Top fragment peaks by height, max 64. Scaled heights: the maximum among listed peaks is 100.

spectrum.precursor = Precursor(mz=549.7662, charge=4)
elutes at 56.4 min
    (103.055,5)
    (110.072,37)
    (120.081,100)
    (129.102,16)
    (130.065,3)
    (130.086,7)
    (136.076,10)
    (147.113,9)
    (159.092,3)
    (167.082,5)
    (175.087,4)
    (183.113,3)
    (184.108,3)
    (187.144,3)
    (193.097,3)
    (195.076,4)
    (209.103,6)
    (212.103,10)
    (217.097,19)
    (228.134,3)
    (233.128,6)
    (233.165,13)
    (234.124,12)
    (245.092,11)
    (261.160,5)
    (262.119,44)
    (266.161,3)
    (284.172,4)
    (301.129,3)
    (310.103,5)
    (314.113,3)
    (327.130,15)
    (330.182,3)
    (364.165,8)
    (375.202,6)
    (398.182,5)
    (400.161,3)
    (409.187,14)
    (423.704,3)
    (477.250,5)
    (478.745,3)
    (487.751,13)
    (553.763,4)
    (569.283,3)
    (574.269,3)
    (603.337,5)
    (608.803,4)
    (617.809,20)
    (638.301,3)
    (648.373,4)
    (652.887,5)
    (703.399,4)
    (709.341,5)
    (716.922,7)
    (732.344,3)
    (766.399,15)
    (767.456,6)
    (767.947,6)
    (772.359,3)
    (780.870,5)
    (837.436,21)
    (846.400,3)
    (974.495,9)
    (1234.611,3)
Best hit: FNFLNPNDPYHAYYRHK
Confidence: 99%
Modifications: none; Chemical formula: C104H138N28O26; Theoretical neutral mass: 2195.0337 Da; Intensity explained: 76%; Bonds covered: 12 of 16; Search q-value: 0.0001
Ions assigned: 110.072: Imm-H | 120.081: Imm-F | 129.102: y1-H2O | 130.086: y1-NH3 | 136.076: Imm-Y | 147.113: y1 | 184.108: int(NP-CO) | 209.103: int(HA) | 212.103: int(NP) | 228.134: int(LN) | 233.165: int(FL-CO) | 234.124: a2 | 245.092: b2-NH3 | 261.160: int(FL) | 262.119: b2 | 266.161: y2-H2O | 284.172: y2 | 301.129: int(YH) | 327.130: int(PND) | 375.202: int(NFL) | 398.182: int(PYH) | 409.187: b3 | 487.751: y7 2+ | 569.283: y8 2+ | 603.337: y4 | 617.809: y9 2+ | 638.301: b15 3+ | 732.344: y11 2+ | 766.399: y5 | 772.359: y12-NH3 2+ | 780.870: y12 2+ | 837.436: y6 | 974.495: y7 | 1234.611: y9

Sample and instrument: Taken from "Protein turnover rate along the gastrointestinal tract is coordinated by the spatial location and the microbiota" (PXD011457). Sample: Mus musculus. Recorded for this sample: fraction: SAX fraction pH 3. Protease: trypsin. MS/MS fragmentation: HCD.